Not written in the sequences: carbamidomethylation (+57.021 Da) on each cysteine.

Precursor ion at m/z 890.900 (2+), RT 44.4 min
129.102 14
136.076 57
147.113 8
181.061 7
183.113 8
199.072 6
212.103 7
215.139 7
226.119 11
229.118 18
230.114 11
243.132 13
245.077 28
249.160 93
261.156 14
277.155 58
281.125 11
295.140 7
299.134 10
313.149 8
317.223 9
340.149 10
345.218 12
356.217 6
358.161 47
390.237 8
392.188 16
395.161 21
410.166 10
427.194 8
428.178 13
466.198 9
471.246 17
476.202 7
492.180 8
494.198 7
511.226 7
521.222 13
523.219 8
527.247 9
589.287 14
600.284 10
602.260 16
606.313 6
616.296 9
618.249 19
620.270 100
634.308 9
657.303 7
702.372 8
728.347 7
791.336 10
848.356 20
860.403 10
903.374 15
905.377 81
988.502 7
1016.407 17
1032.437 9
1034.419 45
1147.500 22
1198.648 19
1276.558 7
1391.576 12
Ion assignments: 129.102 y1-H2O | 136.076 imm. Y | 147.113 y1 | 215.139 int EL-CO | 226.119 int PGA | 229.118 int LD | 243.132 int EL | 245.077 int DE | 249.160 a2 | 277.155 b2 | 313.149 int PGAS | 340.149 int LDE-H2O | 358.161 int LDE | 390.237 b3 | 471.246 int LDEL | 521.222 int YLDE | 602.260 y6-NH3 | 606.313 a5 | 616.296 b5-H2O | 634.308 b5 | 791.336 y8 | 848.356 y9 | 905.377 y10 | 1016.407 y11-H2O | 1034.419 y11 | 1147.500 y12 | 1276.558 y13 | 1391.576 y14
Leading candidate: LYLDELEGGGN(+0.98)PGASCK - 90%
Modified residues: deamidation on N11 | Elemental formula: C75H117N19O29S | Theoretical neutral mass: 1779.7985 Da | Matched intensity: 59% | Source protein: Golgi-associated PDZ and coiled-coil motif-containing protein (GOPC, Q9HD26) | Measured neutral mass: 1779.785 Da | Order not fixed by the main ion series: L1-Y2, G10-C16

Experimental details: Taxon: Homo sapiens. Protease: trypsin. How were the ions fragmented? By HCD.